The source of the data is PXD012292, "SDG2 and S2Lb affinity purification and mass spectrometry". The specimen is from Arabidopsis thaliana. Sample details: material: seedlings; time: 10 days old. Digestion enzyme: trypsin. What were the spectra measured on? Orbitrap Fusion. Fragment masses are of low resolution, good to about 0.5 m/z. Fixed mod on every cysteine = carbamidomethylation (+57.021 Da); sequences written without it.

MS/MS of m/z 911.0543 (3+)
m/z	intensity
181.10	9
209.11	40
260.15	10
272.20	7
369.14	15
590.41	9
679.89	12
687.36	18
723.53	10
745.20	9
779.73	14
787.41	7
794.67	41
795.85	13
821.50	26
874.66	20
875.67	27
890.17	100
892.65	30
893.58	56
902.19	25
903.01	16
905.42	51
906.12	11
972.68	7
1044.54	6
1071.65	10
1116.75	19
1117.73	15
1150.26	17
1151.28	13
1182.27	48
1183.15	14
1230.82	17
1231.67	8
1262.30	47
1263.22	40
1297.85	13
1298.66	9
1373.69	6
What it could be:
* HACPSSFTFAHDSPSLM[Oxidation]HDCASPR, probability 0.90
Mods: oxidation on M17
Chemical formula: C114H167N35O38S3
Precursor error: +1.4 ppm
Matched intensity: 39%
Backbone bonds with an ion: 9 of 23
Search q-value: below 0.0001
Observed mass: 2730.141 Da
Order not fixed by the main ion series: P4-F7, T8-H11, P14-D19, C20-S22, P23-R24
Peak labels: y2+ (272.20), y5+ (590.41), y12+ (1373.69), y13++ (745.20), y17++ (972.68), y21++ (1182.27), y22++ (1262.30), y23++ (1297.85), b2+ (209.11), b3+ (369.14), b7+ (787.41), b12++ (679.89), b13++ (723.53), b19++ (1071.65), b22++ (1230.82), a2+ (181.10), y12++ or y6-H2O+ (687.36), p-H2O+++ (905.42)